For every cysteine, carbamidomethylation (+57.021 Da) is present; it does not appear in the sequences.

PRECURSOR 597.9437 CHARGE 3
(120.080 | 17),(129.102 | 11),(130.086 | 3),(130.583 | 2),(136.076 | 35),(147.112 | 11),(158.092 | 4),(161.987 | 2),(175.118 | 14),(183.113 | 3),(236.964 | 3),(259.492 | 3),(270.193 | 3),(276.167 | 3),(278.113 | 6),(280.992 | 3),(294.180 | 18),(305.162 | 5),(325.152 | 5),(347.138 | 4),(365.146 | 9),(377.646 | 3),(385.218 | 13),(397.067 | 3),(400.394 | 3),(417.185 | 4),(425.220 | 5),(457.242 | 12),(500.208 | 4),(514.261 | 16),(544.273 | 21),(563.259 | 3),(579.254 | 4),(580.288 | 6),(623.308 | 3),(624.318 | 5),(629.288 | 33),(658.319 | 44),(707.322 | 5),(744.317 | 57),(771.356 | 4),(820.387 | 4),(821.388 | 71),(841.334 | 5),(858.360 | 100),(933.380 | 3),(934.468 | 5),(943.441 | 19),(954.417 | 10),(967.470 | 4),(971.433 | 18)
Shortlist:
1) RLDEDDNLYNSYFK 0.99
Modifications: none
Elemental formula: C79H114N20O28
Theoretical neutral mass: 1790.8111 Da
Mass error: -1.0 ppm
Precursor neutral mass: 1790.809 Da
Order taken from the database: R1-L2
Fragment ions:
(120.080 | 17) "imm F",(129.102 | 11) "y1-18",(130.086 | 3) "y1-17",(130.583 | 2) "n/a",(136.076 | 35) "imm Y",(147.112 | 11) "y1",(158.092 | 4) "n/a",(161.987 | 2) "n/a",(175.118 | 14) "n/a",(183.113 | 3) "n/a",(236.964 | 3) "n/a",(259.492 | 3) "n/a",(270.193 | 3) "b2",(276.167 | 3) "n/a",(278.113 | 6) "internal YN",(280.992 | 3) "n/a",(294.180 | 18) "y2",(305.162 | 5) "n/a",(325.152 | 5) "n/a",(347.138 | 4) "n/a",(365.146 | 9) "internal YNS",(377.646 | 3) "n/a",(385.218 | 13) "b3",(397.067 | 3) "n/a",(400.394 | 3) "n/a",(417.185 | 4) "n/a",(425.220 | 5) "n/a",(457.242 | 12) "y3",(500.208 | 4) "n/a",(514.261 | 16) "b4",(544.273 | 21) "y4",(563.259 | 3) "n/a",(579.254 | 4) "n/a",(580.288 | 6) "n/a",(623.308 | 3) "n/a",(624.318 | 5) "n/a",(629.288 | 33) "b5",(658.319 | 44) "y5",(707.322 | 5) "n/a",(744.317 | 57) "b6",(771.356 | 4) "n/a",(820.387 | 4) "n/a",(821.388 | 71) "y6",(841.334 | 5) "b7-17",(858.360 | 100) "b7",(933.380 | 3) "n/a",(934.468 | 5) "y7",(943.441 | 19) "a8",(954.417 | 10) "b8-17",(967.470 | 4) "n/a",(971.433 | 18) "b8"

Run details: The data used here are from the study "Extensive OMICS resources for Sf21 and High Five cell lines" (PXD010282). Species listed for the study: Spodoptera frugiperda and Trichoplusia ni. For digestion, trypsin was used. Multiply charged fragments may be listed at their singly charged m/z, since the data were charge-deconvoluted.